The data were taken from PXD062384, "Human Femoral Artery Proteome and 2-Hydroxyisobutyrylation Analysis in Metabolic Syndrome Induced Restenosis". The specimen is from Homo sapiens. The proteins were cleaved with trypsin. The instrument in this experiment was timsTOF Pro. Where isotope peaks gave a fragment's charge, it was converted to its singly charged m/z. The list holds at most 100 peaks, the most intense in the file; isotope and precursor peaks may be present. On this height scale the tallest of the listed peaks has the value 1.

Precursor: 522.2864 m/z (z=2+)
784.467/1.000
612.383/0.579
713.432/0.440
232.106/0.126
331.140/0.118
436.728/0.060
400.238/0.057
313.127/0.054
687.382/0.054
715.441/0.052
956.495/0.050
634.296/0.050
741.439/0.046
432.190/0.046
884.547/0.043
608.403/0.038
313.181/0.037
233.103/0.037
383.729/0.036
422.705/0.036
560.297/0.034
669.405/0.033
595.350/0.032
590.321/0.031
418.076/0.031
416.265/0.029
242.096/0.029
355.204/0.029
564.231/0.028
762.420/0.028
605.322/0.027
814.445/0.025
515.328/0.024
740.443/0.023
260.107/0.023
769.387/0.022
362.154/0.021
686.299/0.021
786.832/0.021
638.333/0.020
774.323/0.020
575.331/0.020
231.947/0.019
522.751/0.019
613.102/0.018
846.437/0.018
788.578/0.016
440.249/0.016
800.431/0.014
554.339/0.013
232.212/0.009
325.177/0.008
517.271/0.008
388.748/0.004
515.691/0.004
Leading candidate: C[+57.0215]VATPVQLR [high]
Modifications: carbamidomethylation on C1; Precursor mass error: -1.1 ppm; Explained intensity: 65%; Backbone bonds with an ion: 5 of 8; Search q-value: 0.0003; Observed mass: 1042.558 Da; Termini: one end was not made by the enzyme
Interpreted peaks:
mz,ion
416.265,y3
515.328,y4
612.383,y5
713.432,y6
784.467,y7
260.107,b2
331.140,b3
432.190,b4
595.350,y5-NH3
383.729,y7-H2O++
242.096,b2-H2O
313.127,b3-H2O